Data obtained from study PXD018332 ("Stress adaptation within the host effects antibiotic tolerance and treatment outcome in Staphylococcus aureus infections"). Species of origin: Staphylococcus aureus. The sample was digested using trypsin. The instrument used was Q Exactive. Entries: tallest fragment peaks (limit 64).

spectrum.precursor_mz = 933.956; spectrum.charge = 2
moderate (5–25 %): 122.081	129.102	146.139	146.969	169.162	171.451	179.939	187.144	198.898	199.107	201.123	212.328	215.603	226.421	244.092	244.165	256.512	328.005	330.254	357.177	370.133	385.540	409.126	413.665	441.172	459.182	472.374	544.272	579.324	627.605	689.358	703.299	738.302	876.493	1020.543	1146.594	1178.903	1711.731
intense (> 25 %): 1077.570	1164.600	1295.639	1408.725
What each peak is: int. PT = 199.107 | int. TV = 201.123 | int. GAD = 244.092 | int. DGAL = 357.177 | b_5-H2O = 370.133 | b_6-H2O = 441.172 | b_6 = 459.182 | y_5 = 579.324 | y_8 = 876.493 | y_10 = 1020.543 | y_11 = 1077.570 | y_12-H2O = 1146.594 | y_12 = 1164.600 | y_13 = 1295.639 | y_14 = 1408.725
Plausible peptides:
* SGADGALMSGSGPTVYGLAR | 0.90
Molecular formula: C78H127N23O28S
Calculated monoisotopic mass: 1865.8942 Da
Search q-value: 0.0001
From protein: Putative 4-diphosphocytidyl-2-C-methyl-D-erythritol kinase (SAV0495, P65180)
Order not fixed by the main ion series: S1-A6, S11-G12, P13-V15, Y16-R20